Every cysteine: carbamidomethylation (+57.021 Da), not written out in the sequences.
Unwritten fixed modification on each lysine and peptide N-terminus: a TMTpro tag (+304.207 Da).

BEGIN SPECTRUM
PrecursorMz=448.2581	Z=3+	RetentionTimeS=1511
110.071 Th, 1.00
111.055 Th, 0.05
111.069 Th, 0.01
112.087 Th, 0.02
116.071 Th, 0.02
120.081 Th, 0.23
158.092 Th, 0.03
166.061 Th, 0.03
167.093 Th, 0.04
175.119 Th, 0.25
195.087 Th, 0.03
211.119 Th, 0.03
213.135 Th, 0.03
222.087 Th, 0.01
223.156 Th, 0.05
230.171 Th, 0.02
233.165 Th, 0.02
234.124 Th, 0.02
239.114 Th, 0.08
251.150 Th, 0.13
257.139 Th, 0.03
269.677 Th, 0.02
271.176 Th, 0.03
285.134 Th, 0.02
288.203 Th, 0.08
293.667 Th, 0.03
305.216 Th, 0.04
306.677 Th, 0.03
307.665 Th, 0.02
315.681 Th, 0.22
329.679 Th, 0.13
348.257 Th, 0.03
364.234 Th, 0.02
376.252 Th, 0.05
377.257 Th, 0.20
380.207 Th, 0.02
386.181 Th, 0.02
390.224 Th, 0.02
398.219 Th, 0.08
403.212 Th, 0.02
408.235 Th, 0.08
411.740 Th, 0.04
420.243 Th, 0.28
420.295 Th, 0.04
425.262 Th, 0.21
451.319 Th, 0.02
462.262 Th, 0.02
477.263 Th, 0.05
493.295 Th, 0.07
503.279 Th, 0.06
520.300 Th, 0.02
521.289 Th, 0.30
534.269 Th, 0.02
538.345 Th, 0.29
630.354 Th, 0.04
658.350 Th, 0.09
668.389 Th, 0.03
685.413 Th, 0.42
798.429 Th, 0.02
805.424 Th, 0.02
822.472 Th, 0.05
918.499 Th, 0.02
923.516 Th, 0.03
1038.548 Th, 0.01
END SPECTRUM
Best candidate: DTHFLHLR
Confidence: 0.99
Lower-ranked matches: none
Mods: only the fixed ones; Calculated monoisotopic mass: 1341.7478 Da; Mass error: +3.5 ppm; Protein: Netrin receptor UNC5B (UNC5B, Q8IZJ1); Organism: Homo sapiens; Observed mass: 1341.752 Da; Residues the ladder does not order: none
Peak identities:
imm. H: 110.07
y5: 685.41
b2: 521.29
y4: 538.35
b1: 420.24
y1: 175.12
imm. F: 120.08
y3: 425.26
b3++: 329.68
int(LH): 251.15
b3: 658.35
int(HFL): 398.22
y2: 288.20
y3-NH3: 408.24
int(TH): 239.11
a2: 493.30
b2-H2O: 503.28
y6: 822.47
int(LH-CO): 223.16
y6++: 411.74
a3: 630.35
tag ion: 305.22
y5-NH3: 668.39
y3++: 213.14
y1-NH3: 158.09
int(TH-CO): 211.12
y7: 923.52
y2-NH3: 271.18
int(HF-CO): 257.14
y7++: 462.26
int(THF): 386.18
int(HF): 285.13
int(LHL): 364.23
b4++: 403.21
b5: 918.50
imm. R-NH3: 112.09
b4: 805.42
y4++: 269.68

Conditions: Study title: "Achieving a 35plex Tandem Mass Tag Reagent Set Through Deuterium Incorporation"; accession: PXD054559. Source species: Homo sapiens. Sample conditions: material: cells. Protein cleavage by trypsin. Peptides were fragmented with HCD.